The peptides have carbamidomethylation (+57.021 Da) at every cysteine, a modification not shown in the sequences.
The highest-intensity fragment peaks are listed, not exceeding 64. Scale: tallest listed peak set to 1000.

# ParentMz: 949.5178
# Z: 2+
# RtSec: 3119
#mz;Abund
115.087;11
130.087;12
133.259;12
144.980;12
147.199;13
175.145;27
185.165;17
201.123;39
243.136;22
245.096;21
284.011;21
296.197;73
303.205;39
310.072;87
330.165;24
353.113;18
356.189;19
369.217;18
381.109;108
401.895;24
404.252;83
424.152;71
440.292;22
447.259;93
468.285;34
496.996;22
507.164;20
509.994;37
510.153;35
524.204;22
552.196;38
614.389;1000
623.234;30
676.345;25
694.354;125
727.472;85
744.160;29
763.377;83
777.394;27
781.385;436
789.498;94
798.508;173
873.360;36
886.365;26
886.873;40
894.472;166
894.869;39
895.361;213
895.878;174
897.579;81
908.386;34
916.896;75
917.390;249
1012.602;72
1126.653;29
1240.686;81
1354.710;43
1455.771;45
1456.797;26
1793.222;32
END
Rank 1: ISLETNNNN(deam)VAIPLTGVK
Reliability: 0.75
Also possible: ISLETNNNDVAIPLTGVK (0.25)
Precursor neutral mass: 1897.021 Da
Fragment matches, taking the likeliest candidate: {"303.205": "y3", "404.252": "y4", "614.389": "y6", "727.472": "y7", "798.508": "y8", "897.579": "y9", "1012.602": "y10", "1126.653": "y11", "1240.686": "y12", "1354.710": "y13", "1455.771": "y14", "201.123": "b2", "130.087": "y1-17", "440.292": "y9-18^2+", "296.197": "b3-18", "243.136": "int LE", "330.165": "int SLE", "468.285": "int PLTGV"}

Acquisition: The sample under study is from Homo sapiens. The peptides come from proteins digested with trypsin. Precursors were fragmented using HCD.